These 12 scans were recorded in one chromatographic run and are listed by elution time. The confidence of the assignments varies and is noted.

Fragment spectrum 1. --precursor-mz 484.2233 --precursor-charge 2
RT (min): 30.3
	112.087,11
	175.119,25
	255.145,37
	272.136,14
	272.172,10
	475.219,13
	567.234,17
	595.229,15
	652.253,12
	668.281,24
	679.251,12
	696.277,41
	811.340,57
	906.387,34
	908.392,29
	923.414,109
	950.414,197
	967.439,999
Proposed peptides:
1) RDC(+57.02)YTPR	0.90
Chemical formula: C39H62N14O13S
Cleavages seen: 5 of 6
Cleavage: one end was not made by the enzyme
Ion assignments: 175.12 -> y1 | 272.17 -> y2 | 811.34 -> y6 | 272.14 -> b2 | 595.23 -> b4 | 696.28 -> b5 | 255.15 -> y2-NH3 | 679.25 -> b5-NH3 | 567.23 -> a4 | 668.28 -> a5 | 475.22 -> precursor-H2O++ | 967.44 -> precursor | 112.09 -> imm R-NH3

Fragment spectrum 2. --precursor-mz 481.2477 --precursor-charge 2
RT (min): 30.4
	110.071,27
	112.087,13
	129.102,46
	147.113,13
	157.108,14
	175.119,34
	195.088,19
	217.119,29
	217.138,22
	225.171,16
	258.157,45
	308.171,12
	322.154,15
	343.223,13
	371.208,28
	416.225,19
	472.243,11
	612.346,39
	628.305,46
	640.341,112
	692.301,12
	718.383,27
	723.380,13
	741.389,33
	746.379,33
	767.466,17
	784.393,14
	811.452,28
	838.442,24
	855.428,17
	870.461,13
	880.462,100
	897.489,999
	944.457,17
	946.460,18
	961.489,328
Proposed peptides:
1) RLPSGEM(+15.99)R	0.65
2) another sequence or form	0.35
Ion assignments: 175.12 -> y1 | 322.15 -> y2 | 692.30 -> y6 | 640.34 -> b6 | 157.11 -> y1-H2O | 258.16 -> y2-CH4SO | 628.31 -> y6-CH4SO | 741.39 -> y7-CH4SO | 723.38 -> b7-CH4SO | 612.35 -> a6 | 472.24 -> precursor-H2O++ | 961.49 -> precursor | 112.09 -> imm R-NH3

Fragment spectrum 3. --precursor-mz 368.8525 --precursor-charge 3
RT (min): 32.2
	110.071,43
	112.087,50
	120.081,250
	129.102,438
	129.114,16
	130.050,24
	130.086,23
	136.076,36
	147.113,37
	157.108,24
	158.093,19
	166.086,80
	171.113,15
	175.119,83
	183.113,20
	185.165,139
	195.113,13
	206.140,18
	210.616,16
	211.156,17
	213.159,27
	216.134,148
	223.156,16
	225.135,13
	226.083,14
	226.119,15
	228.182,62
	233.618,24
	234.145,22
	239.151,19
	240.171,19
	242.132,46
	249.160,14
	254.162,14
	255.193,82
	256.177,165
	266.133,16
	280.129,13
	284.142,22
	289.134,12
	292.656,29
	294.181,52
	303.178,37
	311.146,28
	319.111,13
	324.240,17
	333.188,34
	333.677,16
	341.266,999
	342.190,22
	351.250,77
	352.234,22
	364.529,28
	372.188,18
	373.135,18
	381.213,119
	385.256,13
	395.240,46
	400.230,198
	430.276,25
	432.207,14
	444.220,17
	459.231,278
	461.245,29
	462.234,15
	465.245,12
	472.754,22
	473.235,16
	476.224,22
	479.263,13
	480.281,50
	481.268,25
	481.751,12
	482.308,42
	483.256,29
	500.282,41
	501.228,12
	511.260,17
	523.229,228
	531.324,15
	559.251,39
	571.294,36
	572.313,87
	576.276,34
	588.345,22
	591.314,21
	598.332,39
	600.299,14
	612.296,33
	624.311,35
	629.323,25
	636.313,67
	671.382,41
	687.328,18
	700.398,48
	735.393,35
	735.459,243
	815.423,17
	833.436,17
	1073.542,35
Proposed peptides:
1) KGFENEPQR	0.85
2) another sequence or form	0.15
Chemical formula: C47H73N15O16
Cleavages seen: 6 of 8
Cleavage: one end was not made by the enzyme
Ion assignments: 175.12 -> y1 | 303.18 -> y2 | 400.23 -> y3 | 333.19 -> b3 | 462.23 -> b4 | 576.28 -> b5 | 157.11 -> y1-H2O | 158.09 -> y1-NH3 | 511.26 -> y4-H2O | 444.22 -> b4-H2O | 559.25 -> b5-NH3 | 280.13 -> b5-NH3++ | 112.09 -> imm R-NH3 | 120.08 -> imm F | 129.11 -> imm R

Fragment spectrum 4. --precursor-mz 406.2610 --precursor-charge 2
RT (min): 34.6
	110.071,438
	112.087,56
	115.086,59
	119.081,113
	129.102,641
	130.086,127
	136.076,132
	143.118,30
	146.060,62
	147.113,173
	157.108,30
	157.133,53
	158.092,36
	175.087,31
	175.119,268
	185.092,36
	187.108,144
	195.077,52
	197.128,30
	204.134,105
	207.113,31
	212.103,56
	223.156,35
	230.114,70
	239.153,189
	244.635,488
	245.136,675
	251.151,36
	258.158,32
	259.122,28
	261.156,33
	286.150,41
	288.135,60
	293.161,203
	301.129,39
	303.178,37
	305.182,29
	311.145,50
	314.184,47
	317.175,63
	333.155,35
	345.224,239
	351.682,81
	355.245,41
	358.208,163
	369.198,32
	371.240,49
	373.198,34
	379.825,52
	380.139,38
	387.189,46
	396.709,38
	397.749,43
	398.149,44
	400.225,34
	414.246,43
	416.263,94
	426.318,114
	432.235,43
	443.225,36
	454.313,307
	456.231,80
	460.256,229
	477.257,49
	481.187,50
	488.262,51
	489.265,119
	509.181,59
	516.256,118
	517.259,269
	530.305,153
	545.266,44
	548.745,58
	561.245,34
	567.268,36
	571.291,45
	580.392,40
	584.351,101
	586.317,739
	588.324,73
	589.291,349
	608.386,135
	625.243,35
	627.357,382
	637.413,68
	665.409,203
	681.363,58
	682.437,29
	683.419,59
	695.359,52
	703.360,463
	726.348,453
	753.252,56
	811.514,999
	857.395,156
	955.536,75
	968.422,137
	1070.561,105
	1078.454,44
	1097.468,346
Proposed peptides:
1) RVVVPGGK	0.75
2) another sequence or form	0.25
Ion assignments: 147.11 -> y1 | 204.13 -> y2 | 261.16 -> y3 | 358.21 -> y4 | 355.25 -> b3 | 454.31 -> b4 | 608.39 -> b6 | 665.41 -> b7 | 129.10 -> y1-H2O | 130.09 -> y1-NH3 | 187.11 -> y2-NH3 | 426.32 -> a4 | 580.39 -> a6 | 637.41 -> a7 | 397.75 -> precursor-NH3++ | 811.51 -> precursor | 112.09 -> imm R-NH3

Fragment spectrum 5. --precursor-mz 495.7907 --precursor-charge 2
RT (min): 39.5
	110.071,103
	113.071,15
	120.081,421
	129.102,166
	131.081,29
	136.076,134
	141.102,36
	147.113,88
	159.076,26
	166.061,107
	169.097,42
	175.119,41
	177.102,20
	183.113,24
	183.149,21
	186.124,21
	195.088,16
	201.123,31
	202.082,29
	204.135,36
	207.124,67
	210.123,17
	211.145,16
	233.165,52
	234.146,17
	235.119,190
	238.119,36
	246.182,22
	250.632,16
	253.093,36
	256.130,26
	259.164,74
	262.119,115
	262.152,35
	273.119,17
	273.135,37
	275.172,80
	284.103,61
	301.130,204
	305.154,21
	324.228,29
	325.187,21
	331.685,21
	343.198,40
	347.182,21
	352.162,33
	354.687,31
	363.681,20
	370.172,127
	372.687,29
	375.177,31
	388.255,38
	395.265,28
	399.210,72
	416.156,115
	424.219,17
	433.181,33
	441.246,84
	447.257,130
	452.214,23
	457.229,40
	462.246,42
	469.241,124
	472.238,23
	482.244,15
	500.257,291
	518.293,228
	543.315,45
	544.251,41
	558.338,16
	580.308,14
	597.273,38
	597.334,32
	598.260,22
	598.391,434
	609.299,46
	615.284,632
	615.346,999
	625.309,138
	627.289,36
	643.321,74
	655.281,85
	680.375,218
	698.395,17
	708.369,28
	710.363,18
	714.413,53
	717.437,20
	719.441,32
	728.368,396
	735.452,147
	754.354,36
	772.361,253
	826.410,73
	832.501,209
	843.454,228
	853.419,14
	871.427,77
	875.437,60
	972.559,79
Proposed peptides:
1) GTPHPIIAGK	0.90
Chemical formula: C45H75N13O12
Cleavages seen: 7 of 9
Cleavage: one end was not made by the enzyme
Ion assignments: 147.11 -> y1 | 204.14 -> y2 | 275.17 -> y3 | 388.26 -> y4 | 598.39 -> y6 | 735.45 -> y7 | 832.50 -> y8 | 159.08 -> b2 | 256.13 -> b3 | 129.10 -> y1-H2O | 186.12 -> y2-H2O | 238.12 -> b3-H2O | 375.18 -> b4-H2O | 698.40 -> b7-H2O | 131.08 -> a2 | 110.07 -> imm H

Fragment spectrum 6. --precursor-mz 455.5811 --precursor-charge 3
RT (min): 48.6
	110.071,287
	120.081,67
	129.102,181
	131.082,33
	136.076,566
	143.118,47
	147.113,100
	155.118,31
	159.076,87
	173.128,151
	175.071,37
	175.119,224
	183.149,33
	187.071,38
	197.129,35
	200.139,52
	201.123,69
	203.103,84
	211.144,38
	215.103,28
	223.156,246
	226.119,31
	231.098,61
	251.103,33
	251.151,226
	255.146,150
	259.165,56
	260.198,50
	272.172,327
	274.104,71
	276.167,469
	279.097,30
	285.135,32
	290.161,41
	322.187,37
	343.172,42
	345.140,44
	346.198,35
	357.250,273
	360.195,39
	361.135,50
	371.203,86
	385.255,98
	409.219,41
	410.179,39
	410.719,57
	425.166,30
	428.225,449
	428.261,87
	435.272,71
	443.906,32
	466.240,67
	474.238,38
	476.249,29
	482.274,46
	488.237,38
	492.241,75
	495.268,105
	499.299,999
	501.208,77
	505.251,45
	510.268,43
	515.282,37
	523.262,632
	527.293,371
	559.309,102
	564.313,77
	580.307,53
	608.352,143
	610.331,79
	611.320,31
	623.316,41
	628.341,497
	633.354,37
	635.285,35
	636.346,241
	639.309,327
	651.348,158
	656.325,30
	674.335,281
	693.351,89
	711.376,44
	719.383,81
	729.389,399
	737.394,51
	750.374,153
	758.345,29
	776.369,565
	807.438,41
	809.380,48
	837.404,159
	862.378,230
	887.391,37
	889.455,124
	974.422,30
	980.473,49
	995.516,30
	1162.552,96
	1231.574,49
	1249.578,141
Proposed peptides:
1) HITGGGLTENIPR	0.99
Chemical formula: C58H97N19O19
Cleavages seen: 10 of 12
Cleavage: one end was not made by the enzyme
Ion assignments: 175.12 -> y1 | 272.17 -> y2 | 385.26 -> y3 | 499.30 -> y4 | 628.34 -> y5 | 729.39 -> y6 | 251.15 -> b2 | 409.22 -> b4 | 466.24 -> b5 | 523.26 -> b6 | 636.35 -> b7 | 737.39 -> b8 | 980.47 -> b10 | 255.15 -> y2-NH3 | 482.27 -> y4-NH3 | 610.33 -> y5-H2O | 611.32 -> y5-NH3 | 711.38 -> y6-H2O | 505.25 -> b6-H2O | 719.38 -> b8-H2O | 360.20 -> b8-H2O++ | 223.16 -> a2 | 495.27 -> a6 | 608.35 -> a7 | 345.14 -> int(TEN) | 110.07 -> imm H

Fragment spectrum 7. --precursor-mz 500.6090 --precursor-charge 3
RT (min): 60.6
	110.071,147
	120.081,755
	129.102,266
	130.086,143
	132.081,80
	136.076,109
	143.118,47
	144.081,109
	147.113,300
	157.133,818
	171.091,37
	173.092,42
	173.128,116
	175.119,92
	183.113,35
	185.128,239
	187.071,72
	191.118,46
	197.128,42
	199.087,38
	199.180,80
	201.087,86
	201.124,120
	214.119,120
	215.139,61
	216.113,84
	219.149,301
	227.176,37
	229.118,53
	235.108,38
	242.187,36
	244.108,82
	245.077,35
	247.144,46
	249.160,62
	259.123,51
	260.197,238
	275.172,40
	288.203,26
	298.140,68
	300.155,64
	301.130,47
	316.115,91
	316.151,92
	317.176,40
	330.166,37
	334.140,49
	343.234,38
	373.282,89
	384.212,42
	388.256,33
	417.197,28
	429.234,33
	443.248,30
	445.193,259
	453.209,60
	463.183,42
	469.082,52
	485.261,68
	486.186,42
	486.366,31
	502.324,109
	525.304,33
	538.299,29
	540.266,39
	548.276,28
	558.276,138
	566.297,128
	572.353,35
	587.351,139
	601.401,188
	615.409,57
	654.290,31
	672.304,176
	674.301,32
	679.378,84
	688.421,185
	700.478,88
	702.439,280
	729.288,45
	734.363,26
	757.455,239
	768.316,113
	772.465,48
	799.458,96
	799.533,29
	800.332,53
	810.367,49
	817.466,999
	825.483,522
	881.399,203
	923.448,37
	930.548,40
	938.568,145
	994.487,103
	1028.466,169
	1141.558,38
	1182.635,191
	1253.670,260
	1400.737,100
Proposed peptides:
1) VFADEIHSDLILK	0.99
Chemical formula: C69H110N16O21
Cleavages seen: 10 of 12
Cleavage: one end was not made by the enzyme
Ion assignments: 147.11 -> y1 | 260.20 -> y2 | 373.28 -> y3 | 486.37 -> y4 | 688.42 -> y6 | 825.48 -> y7 | 938.57 -> y8 | 1182.64 -> y10 | 1253.67 -> y11 | 1400.74 -> y12 | 247.14 -> b2 | 129.10 -> y1-H2O | 130.09 -> y1-NH3 | 242.19 -> y2-H2O | 525.30 -> y9-H2O++ | 219.15 -> a2 | 298.14 -> int(SDL-H2O) | 316.12 -> int(ADE) | 316.15 -> int(SDL) | 334.14 -> int(FAD) | 429.23 -> int(SDLI) | 453.21 -> int(IHSD) | 463.18 -> int(FADE) | 110.07 -> imm H | 120.08 -> imm F

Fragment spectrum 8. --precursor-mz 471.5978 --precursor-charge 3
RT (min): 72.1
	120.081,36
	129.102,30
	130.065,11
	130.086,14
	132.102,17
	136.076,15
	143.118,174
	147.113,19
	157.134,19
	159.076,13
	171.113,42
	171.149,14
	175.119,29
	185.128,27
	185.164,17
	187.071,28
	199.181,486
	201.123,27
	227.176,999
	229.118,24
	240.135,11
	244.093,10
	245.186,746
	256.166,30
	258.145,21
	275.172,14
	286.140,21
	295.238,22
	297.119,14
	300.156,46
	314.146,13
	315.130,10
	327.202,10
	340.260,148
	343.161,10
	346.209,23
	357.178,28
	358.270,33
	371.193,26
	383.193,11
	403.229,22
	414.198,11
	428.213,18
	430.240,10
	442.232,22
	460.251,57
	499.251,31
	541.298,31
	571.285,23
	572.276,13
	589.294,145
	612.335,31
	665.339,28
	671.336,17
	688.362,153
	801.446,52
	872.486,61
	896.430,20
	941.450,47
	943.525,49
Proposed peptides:
1) GLDALAALVENAQK	0.99
Chemical formula: C61H105N17O21
Cleavages seen: 12 of 13
Cleavage: one end was not made by the enzyme
Ion assignments: 147.11 -> y1 | 275.17 -> y2 | 346.21 -> y3 | 460.25 -> y4 | 589.29 -> y5 | 688.36 -> y6 | 801.45 -> y7 | 872.49 -> y8 | 943.53 -> y9 | 171.11 -> b2 | 286.14 -> b3 | 357.18 -> b4 | 541.30 -> b6 | 612.34 -> b7 | 129.10 -> y1-H2O | 130.09 -> y1-NH3 | 571.29 -> y5-H2O | 671.34 -> y6-NH3 | 143.12 -> a2 | 258.15 -> a3 | 256.17 -> int(ALA) | 297.12 -> int(ENA-H2O) | 300.16 -> int(LDA) | 314.15 -> int(NAQ) | 315.13 -> int(ENA) | 327.20 -> int(ALAA) | 343.16 -> int(VEN) | 371.19 -> int(DALA) | 414.20 -> int(VENA)

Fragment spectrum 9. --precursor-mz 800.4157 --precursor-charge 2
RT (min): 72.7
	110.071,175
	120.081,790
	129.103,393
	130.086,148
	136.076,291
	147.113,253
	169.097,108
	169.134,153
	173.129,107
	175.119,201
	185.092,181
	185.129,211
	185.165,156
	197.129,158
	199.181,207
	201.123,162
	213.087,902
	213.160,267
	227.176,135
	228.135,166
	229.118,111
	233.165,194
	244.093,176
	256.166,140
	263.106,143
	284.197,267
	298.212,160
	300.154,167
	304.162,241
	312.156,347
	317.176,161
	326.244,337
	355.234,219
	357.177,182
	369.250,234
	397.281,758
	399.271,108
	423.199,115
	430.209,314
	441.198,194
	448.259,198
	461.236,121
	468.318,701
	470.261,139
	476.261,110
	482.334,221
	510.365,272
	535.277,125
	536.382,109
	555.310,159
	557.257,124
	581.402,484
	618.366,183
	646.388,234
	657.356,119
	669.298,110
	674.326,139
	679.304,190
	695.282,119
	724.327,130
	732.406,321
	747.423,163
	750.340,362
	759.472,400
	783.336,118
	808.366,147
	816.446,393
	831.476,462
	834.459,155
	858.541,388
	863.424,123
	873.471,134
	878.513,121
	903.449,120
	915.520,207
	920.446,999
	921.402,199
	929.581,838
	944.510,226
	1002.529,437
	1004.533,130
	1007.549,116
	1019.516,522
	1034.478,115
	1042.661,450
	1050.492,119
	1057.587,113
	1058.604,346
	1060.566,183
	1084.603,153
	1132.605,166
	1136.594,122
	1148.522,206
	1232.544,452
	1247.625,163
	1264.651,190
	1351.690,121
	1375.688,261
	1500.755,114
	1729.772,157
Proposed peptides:
1) ADGLDALAALVEN(+0.98)AQK	0.40
2) ADGLDALAALVENAQ(+0.98)K	0.40
3) another sequence or form	0.20
Too few site-determining ions to place the modification firmly.
Ion assignments, assuming the first: 147.11 -> y1 | 461.24 -> y4 | 873.47 -> y8 | 944.51 -> y9 | 1057.59 -> y10 | 244.09 -> b3 | 357.18 -> b4 | 129.10 -> y1-H2O | 130.09 -> y1-NH3

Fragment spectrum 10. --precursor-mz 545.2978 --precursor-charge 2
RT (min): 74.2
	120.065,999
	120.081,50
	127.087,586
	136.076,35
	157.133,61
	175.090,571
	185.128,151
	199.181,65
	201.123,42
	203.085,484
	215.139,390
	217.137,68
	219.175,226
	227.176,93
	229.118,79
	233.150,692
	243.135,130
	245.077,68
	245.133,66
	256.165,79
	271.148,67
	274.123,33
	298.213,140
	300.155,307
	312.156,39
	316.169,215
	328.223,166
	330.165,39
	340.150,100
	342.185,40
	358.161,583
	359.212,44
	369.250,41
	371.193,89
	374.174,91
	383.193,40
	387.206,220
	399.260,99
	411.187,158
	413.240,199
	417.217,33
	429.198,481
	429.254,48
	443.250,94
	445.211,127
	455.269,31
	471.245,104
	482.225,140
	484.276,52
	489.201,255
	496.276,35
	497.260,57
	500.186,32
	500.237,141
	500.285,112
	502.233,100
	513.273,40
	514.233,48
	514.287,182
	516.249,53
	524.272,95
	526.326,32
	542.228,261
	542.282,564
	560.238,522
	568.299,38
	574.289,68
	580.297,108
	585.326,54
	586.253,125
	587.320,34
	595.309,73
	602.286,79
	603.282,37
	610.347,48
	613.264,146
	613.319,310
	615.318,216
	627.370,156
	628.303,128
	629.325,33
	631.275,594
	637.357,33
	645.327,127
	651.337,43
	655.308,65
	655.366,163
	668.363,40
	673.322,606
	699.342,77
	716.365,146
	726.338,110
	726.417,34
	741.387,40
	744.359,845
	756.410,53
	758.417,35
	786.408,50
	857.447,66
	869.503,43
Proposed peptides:
1) AMLEDIAILT	0.99
Chemical formula: C48H84N10O16S
Cleavages seen: 8 of 9
Cleavage: one end was not made by the enzyme
Ion assignments: 120.07 -> y1 | 233.15 -> y2 | 203.09 -> b2 | 316.17 -> b3 | 445.21 -> b4 | 560.24 -> b5 | 673.32 -> b6 | 744.36 -> b7 | 857.45 -> b8 | 215.14 -> y2-H2O | 328.22 -> y3-H2O | 399.26 -> y4-H2O | 627.37 -> y6-H2O | 756.41 -> y7-H2O | 869.50 -> y8-H2O | 542.23 -> b5-H2O | 655.31 -> b6-H2O | 175.09 -> a2 | 417.22 -> a4 | 645.33 -> a6 | 716.37 -> a7 | 157.13 -> int(IA-CO) | 185.13 -> int(IA) | 199.18 -> int(IL-CO) | 201.12 -> int(DI-CO) | 217.14 -> int(ML-CO) | 227.18 -> int(IL) | 229.12 -> int(DI) | 243.14 -> int(LE) | 245.08 -> int(ED) | 245.13 -> int(ML) | 298.21 -> int(IAI) | 300.16 -> int(DIA) | 340.15 -> int(LED-H2O) | 358.16 -> int(LED) | 374.17 -> int(MLE) | 413.24 -> int(DIAI) | 429.20 -> int(EDIA) | 471.25 -> int(LEDI) | 489.20 -> int(MLED)

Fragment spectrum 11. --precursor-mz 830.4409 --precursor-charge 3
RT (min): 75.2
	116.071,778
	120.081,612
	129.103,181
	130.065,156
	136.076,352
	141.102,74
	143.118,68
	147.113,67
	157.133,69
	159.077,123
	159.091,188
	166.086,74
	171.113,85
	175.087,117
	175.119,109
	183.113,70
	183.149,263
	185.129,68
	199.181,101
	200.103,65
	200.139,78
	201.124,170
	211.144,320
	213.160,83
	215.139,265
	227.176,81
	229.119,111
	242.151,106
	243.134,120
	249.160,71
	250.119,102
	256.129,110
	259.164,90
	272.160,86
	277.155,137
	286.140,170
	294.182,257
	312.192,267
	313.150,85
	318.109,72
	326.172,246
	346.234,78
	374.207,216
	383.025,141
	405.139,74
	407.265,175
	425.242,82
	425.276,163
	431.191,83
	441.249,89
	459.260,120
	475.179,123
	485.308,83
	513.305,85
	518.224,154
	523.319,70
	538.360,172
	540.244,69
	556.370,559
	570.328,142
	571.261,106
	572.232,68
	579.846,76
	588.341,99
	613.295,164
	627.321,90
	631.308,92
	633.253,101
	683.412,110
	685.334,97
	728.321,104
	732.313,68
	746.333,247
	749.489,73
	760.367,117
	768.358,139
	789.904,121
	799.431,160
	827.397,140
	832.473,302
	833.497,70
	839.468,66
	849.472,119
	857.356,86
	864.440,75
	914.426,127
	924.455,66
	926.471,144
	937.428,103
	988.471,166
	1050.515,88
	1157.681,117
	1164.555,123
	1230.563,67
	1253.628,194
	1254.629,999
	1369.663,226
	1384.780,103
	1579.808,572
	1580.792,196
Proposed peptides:
1) TGLQLIGDIPLDPMVVTHDLEGR	0.90
Chemical formula: C109H181N29O35S
Cleavages seen: 9 of 22
Ion assignments: 175.12 -> y1 | 827.40 -> y7 | 926.47 -> y8 | 1253.63 -> y11 | 627.32 -> y11++ | 789.90 -> y14++ | 159.08 -> b2 | 272.16 -> b3 | 513.31 -> b5 | 683.41 -> b7 | 485.31 -> a5

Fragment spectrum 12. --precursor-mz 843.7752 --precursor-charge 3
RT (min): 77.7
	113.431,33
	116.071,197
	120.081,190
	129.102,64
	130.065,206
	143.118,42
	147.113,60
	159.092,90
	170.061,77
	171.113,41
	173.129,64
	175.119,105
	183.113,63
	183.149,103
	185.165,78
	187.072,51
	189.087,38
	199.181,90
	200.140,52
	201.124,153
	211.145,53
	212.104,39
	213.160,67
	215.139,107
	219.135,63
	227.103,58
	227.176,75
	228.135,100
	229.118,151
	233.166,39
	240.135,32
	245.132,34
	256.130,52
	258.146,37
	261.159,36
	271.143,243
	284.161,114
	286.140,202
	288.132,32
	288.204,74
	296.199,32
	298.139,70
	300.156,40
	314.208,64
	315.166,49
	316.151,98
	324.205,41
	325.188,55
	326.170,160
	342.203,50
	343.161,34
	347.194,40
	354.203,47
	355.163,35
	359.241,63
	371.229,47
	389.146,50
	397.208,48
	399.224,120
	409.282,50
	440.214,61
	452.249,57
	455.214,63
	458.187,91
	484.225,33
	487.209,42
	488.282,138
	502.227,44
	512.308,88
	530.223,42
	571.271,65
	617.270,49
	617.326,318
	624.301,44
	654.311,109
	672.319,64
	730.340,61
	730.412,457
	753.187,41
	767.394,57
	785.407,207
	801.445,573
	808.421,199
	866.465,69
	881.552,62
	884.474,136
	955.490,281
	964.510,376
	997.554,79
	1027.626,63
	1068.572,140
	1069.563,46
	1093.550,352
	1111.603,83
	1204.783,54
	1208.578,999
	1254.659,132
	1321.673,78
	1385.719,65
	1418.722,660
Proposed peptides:
1) IDAN(+0.98)GVTLVINPLDEYAIEEALR	0.95
Chemical formula: C112H181N27O39
Cleavages seen: 19 of 22
Ion assignments: 175.12 -> y1 | 288.20 -> y2 | 359.24 -> y3 | 488.28 -> y4 | 617.33 -> y5 | 730.41 -> y6 | 801.45 -> y7 | 964.51 -> y8 | 1093.55 -> y9 | 1208.58 -> y10 | 1321.67 -> y11 | 1418.72 -> y12 | 229.12 -> b2 | 300.16 -> b3 | 571.27 -> b6 | 672.32 -> b7 | 785.41 -> b8 | 884.47 -> b9 | 997.55 -> b10 | 1111.60 -> b11 | 654.31 -> b7-H2O | 767.39 -> b8-H2O | 866.47 -> b9-H2O | 201.12 -> a2 | 183.15 -> int(PL-CO) | 185.17 -> int(LV-CO) | 187.07 -> int(DA) | 200.14 -> int(IN-CO) | 211.15 -> int(PL) | 212.10 -> int(NP) | 213.16 -> int(LV) | 215.14 -> int(TL) | 228.14 -> int(IN) | 240.14 -> int(GVT-H2O) | 258.15 -> int(GVT) | 296.20 -> int(VTL-H2O) | 314.21 -> int(VTL) | 325.19 -> int(INP) | 326.17 -> int(PLD) | 343.16 -> int(AN(+0.98)GV) | 371.23 -> int(GVTL) | 440.21 -> int(NPLD) | 455.21 -> int(PLDE)

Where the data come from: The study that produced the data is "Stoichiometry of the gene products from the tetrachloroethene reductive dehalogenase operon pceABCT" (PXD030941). The digest was prepared with trypsin. Analysis was carried out on Orbitrap Exploris 480.